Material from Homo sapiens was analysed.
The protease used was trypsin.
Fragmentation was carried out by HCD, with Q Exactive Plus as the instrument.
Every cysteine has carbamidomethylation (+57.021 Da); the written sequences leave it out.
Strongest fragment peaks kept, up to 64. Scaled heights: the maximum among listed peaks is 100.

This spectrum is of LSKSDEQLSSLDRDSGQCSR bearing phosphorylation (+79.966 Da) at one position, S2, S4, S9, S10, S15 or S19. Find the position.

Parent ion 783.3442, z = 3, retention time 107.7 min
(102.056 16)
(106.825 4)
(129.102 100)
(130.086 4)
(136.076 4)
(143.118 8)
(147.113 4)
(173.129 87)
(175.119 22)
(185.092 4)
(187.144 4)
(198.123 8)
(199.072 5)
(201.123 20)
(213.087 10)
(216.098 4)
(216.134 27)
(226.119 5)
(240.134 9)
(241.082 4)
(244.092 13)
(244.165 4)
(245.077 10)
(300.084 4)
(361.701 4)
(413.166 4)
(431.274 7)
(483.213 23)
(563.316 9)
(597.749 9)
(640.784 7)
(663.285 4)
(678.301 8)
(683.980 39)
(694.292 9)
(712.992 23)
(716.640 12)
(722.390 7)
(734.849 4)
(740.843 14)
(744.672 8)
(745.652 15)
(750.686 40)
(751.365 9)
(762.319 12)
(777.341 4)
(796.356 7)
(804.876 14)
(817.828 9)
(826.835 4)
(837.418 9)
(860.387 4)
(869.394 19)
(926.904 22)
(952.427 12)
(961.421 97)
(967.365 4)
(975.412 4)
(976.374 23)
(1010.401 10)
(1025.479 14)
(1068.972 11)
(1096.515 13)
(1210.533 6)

It is on S4, making the peptide LSKS(ph)DEQLSSLDRDSGQCSR. The observation of b2 at 201.123 and y17++ at 1010.401 is consistent with S4 and inconsistent with S2. S4 fits y14++ at 804.876, y15++ at 869.394 and y16++ at 926.904; the alternative, S9, fails to. S4, not S10, is consistent with y14++ at 804.876, y15++ at 869.394 and y16++ at 926.904.

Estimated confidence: 99%
Interpreted peaks: y17-H3PO4++ 961.421, a2 173.129, precursor-H3PO4+++ 750.686, int SK 216.134, y8++ 483.213, y16++ 926.904, y1 175.119, b2 201.123, y15++ 869.394, imm. E 102.056, y19+++ 745.652, y14++ 804.876, y13++ 740.843, y18+++ 716.640, y19-H3PO4++ 1068.972, int DE 245.077, y17++ 1010.401, y6 694.292, int SK-H2O 198.123, y14-NH3++ 796.356, y11++ 640.784, y15-H2O++ 860.387, precursor-H2O+++ 777.341